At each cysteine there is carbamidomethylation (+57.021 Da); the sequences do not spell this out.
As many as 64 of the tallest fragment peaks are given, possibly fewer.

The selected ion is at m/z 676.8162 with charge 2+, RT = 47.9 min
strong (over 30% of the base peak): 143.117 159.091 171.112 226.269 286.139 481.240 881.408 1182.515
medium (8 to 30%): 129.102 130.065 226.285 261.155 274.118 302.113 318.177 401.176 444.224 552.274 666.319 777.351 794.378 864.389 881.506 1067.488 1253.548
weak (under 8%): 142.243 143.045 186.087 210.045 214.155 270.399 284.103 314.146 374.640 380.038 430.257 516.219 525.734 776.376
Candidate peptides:
  VADWSQNAYGNK (prob. 99%)
Modifications: none | Elemental formula: C59H85N17O20 | Monoisotopic mass: 1351.6157 Da | Error: +1.6 ppm | Explained intensity: 77% | Bond coverage: 10 of 11 | Stretches of unproven order: N11-K12
Fragment matches:
261.155: y2
318.177: y3
481.240: y4
552.274: y5
666.319: y6
794.378: y7
881.408: y8
1067.488: y9
1182.515: y10
1253.548: y11
171.112: b2
286.139: b3
129.102: y1-H2O
777.351: y7-NH3
864.389: y8-NH3
525.734: y9-NH3²⁺
143.117: a2
186.087: int(NA)
274.118: int(WS)
302.113: int(DW)
314.146: int(QNA)
401.176: int(SQNA)
516.219: int(WSQN)
159.091: imm(W)

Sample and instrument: Species listed for the study: Synechocystis sp. PCC 6803 and Chlamydomonas reinhardtii. Recorded for this sample: extract: co-immunoprecipitation eluate, in-gel trypsin digest. Cleavage enzyme: trypsin. The peptide ions were fragmented by HCD.